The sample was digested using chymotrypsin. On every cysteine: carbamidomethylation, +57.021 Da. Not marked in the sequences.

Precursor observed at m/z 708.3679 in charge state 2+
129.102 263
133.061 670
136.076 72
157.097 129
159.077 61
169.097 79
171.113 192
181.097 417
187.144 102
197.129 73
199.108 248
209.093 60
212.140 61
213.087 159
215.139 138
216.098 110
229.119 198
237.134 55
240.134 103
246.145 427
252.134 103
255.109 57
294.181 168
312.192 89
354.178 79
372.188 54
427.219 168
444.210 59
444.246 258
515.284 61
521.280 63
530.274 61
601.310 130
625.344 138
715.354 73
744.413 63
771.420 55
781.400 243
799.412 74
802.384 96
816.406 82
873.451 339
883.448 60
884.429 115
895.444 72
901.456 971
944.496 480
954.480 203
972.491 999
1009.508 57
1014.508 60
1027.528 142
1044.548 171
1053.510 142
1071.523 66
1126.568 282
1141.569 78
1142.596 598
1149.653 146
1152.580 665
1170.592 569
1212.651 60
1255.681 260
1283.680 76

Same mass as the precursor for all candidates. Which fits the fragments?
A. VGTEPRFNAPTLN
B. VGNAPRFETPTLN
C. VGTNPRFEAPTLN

Candidate C: VGTNPRFEAPTLN.

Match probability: 99%
Interpreted peaks: 972.491 (b9); 901.456 (b8); 133.061 (y1); 1152.580 (b11-H2O); 1142.596 (a11); 1170.592 (b11); 944.496 (a9); 246.145 (y2); 181.097 (internal-PT-H2O); 129.102 (a2); 1255.681 (a12); 444.246 (y4); 199.108 (internal-PT); 954.480 (b9-H2O); 229.119 (y2-NH3); 171.113 (internal-PT-CO); 1044.548 (y9); 294.181 (internal-PTL-H2O); 427.219 (y4-NH3); 1027.528 (y9-NH3); 215.139 (internal-TL); 625.344 (b6); 601.310 (internal-PRFEA); 157.097 (b2); 884.429 (b8-NH3); 216.098 (internal-TN); 240.134 (b3-H2O); 187.144 (internal-TL-CO); 312.192 (internal-PTL); 354.178 (b4-H2O); 169.097 (internal-AP); 1141.569 (y10-NH3); 1283.680 (b12); 197.129 (internal-TL-H2O); 159.077 (internal-GT); 515.284 (y5); 530.274 (internal-PRFE); 883.448 (b8-H2O); 372.188 (b4)